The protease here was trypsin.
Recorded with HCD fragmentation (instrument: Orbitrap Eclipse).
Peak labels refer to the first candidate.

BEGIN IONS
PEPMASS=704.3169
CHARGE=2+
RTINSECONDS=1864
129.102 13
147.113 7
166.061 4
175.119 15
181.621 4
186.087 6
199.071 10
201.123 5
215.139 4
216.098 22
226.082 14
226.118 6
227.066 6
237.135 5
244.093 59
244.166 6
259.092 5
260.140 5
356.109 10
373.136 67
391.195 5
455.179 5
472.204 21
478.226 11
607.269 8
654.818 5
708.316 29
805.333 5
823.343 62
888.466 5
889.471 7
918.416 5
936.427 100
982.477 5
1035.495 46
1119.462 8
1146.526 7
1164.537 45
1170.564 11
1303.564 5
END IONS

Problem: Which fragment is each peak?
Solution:
ion	m/z
y1	175.12
a2	216.10
b2-H2O	226.08
b2-NH3	227.07
b2	244.09
internal EE	259.09
b3-NH3	356.11
b3	373.14
y3	391.20
b4-NH3	455.18
b4	472.20
y4	478.23
y5	607.27
y6	708.32
y7-H2O	805.33
y7	823.34
y8-H2O	918.42
y8	936.43
y9	1035.50
y10-H2O	1146.53
y10	1164.54

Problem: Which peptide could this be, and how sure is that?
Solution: NEEVLDTESSER (firm)

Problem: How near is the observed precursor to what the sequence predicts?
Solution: The calculated m/z equals 704.3153; accordingly, the error equals +2.2 ppm.

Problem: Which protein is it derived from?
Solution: Neogenin (Neo1, A0A8C2MYE1), residues 299 to 310 (shared; other genes: 1).

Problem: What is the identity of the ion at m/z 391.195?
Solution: m/z 391.195 is due to y3, that is, the last 3 residues (SER), charge 1+.